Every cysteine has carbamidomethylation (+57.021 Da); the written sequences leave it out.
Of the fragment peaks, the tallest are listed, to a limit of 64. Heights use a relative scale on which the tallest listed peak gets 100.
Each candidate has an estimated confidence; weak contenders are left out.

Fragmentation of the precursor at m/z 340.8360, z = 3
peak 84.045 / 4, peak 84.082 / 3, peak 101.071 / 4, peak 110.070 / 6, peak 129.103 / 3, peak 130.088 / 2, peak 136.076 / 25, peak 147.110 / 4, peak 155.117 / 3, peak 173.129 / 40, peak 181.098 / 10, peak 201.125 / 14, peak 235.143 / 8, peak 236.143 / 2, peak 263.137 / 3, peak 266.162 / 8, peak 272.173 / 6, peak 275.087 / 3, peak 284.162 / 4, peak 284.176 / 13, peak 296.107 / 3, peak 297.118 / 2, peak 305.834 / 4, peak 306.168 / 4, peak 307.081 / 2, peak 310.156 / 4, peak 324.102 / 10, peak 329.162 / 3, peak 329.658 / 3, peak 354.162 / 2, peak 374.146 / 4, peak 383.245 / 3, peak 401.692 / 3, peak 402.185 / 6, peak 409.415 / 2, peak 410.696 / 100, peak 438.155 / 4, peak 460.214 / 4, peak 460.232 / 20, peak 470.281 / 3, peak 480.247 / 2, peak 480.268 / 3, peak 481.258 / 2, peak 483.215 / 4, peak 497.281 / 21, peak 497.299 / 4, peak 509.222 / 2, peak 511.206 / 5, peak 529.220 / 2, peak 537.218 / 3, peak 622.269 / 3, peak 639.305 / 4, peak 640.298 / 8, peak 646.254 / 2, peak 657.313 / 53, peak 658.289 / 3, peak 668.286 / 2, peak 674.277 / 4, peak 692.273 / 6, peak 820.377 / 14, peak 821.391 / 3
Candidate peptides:
#1 TVYCNVHK - high
Modified residues: only the fixed ones | Precursor mass error: +0.3 ppm | Matched intensity: 73% | Source protein: Transcription intermediary factor 1-beta (TRIM28, Q13263) | Location: 206-213 | Taxon: Homo sapiens | Observed mass: 1019.486 Da | Residues whose order the peaks leave open: none
Peaks accounted for:
peak 84.045 / 4 = none, peak 84.082 / 3 = imm(K-NH3), peak 101.071 / 4 = none, peak 110.070 / 6 = imm(H), peak 129.103 / 3 = y_1-H2O, peak 130.088 / 2 = y_1-NH3, peak 136.076 / 25 = imm(Y), peak 147.110 / 4 = y_1, peak 155.117 / 3 = none, peak 173.129 / 40 = a_2, peak 181.098 / 10 = none, peak 201.125 / 14 = b_2, peak 235.143 / 8 = none, peak 236.143 / 2 = none, peak 263.137 / 3 = none, peak 266.162 / 8 = y_2-H2O, peak 272.173 / 6 = none, peak 275.087 / 3 = none, peak 284.162 / 4 = none, peak 284.176 / 13 = y_2, peak 296.107 / 3 = int YC-CO, peak 297.118 / 2 = none, peak 305.834 / 4 = none, peak 306.168 / 4 = none, peak 307.081 / 2 = none, peak 310.156 / 4 = none, peak 324.102 / 10 = int YC, peak 329.162 / 3 = y_5(2+), peak 329.658 / 3 = none, peak 354.162 / 2 = none, peak 374.146 / 4 = none, peak 383.245 / 3 = y_3, peak 401.692 / 3 = none, peak 402.185 / 6 = y_6-NH3(2+), peak 409.415 / 2 = none, peak 410.696 / 100 = y_6(2+), peak 438.155 / 4 = none, peak 460.214 / 4 = none, peak 460.232 / 20 = y_7(2+), peak 470.281 / 3 = none, peak 480.247 / 2 = y_4-NH3, peak 480.268 / 3 = none, peak 481.258 / 2 = none, peak 483.215 / 4 = none, peak 497.281 / 21 = y_4, peak 497.299 / 4 = none, peak 509.222 / 2 = none, peak 511.206 / 5 = none, peak 529.220 / 2 = none, peak 537.218 / 3 = int VYCN, peak 622.269 / 3 = none, peak 639.305 / 4 = none, peak 640.298 / 8 = y_5-NH3, peak 646.254 / 2 = none, peak 657.313 / 53 = y_5, peak 658.289 / 3 = none, peak 668.286 / 2 = none, peak 674.277 / 4 = none, peak 692.273 / 6 = none, peak 820.377 / 14 = y_6, peak 821.391 / 3 = none

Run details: The material is from Homo sapiens. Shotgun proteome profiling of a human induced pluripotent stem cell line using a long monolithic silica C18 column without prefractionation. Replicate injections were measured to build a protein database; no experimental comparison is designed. Sample details: material: induced pluripotent stem cells; strain: 32R1-P32. The digestion used trypsin. MS used: TripleTOF 5600.